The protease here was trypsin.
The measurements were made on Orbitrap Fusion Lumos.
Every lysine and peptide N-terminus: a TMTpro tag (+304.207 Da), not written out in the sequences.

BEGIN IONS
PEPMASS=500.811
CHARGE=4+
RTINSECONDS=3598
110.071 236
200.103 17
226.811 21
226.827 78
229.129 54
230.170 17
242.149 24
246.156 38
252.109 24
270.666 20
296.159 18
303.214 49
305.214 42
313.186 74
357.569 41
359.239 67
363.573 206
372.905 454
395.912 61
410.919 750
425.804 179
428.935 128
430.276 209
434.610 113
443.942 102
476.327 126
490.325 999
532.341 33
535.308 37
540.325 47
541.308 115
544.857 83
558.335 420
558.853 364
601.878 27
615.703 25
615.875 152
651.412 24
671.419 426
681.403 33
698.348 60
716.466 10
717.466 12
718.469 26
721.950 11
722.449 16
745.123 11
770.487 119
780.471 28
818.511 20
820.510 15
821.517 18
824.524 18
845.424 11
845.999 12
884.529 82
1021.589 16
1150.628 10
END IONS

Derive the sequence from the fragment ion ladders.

Precursor at m/z 500.811 and 4+, hence neutral mass 1999.215 Da.

For the y series, read from the C-terminus and start from water plus a proton (19.018):
y2 246.156: +227.138 = a gap that fits A + R, or L/I + N, or Q + V (order open)
y3 359.239: +113.083 = L/I
y4 430.276: +71.037 = A
y5 558.335: +128.059 = Q
y6 671.419: +113.084 = L/I
y7 770.487: +99.068 = V
y8 884.529: +114.042 = N
y9 1021.589: +137.060 = H
y10 1150.628: +129.039 = E
The whole peptide (MH+) lies 849.59 above the last y ion, matching a gap that fits K(+304.21) + L/I, after taking off the terminal +304.21 (order open)

Partial sequence: [849.59 Da]EHNVLQAL[227.138 Da]. Any L could be I.

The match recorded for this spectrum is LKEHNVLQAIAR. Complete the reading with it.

849.59 = [TMTpro]-LK[TMTpro] (calculated 849.593)
227.138 = AR (calculated 227.138)
Total: 1999.219 Da calculated, 1999.215 Da from the precursor.

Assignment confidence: very strong
Peak annotations: y2 at 246.156; y3 at 359.239; y4 at 430.276; y5 at 558.335; y6 at 671.419; y7 at 770.487; y8 at 884.529; y9 at 1021.589; y10 at 1150.628; b2++ at 425.804; b3++ at 490.325; b4++ at 558.853; b4+++ at 372.905; b5++ at 615.875; b5+++ at 410.919; b6+++ at 443.942; b7++ at 721.950; y2-NH3 at 229.129; y5-NH3 at 541.308; int QA at 200.103; int LQ at 242.149; int HN at 252.109; int LQA at 313.186; immonium H at 110.071; tag ion at 305.214; b7++ isotope at 722.449